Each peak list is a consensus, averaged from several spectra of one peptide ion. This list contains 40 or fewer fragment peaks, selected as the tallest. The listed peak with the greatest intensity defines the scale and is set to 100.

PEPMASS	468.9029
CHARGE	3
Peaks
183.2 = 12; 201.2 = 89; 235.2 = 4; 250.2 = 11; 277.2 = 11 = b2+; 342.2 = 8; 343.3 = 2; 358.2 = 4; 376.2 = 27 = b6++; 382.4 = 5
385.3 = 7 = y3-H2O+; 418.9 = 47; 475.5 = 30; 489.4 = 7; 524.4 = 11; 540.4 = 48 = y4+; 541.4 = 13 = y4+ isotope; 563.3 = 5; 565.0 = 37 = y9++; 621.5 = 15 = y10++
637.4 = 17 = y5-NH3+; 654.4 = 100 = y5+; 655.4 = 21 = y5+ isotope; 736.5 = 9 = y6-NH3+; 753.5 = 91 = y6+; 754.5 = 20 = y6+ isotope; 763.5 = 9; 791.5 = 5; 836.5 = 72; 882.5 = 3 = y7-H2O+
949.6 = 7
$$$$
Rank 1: YLDLM(+15.99)VNHEVR 0.99
Elemental formula: C61H97N17O19S | Theoretical neutral mass: 1403.6867 Da | Cleavages seen: 5 of 10 | Order not shown by the fragments: D3-M5, H8-R11

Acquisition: Species: Zea mays. For these spectra the fragmentation method was HCD. Fragment tolerance: 0.5 m/z.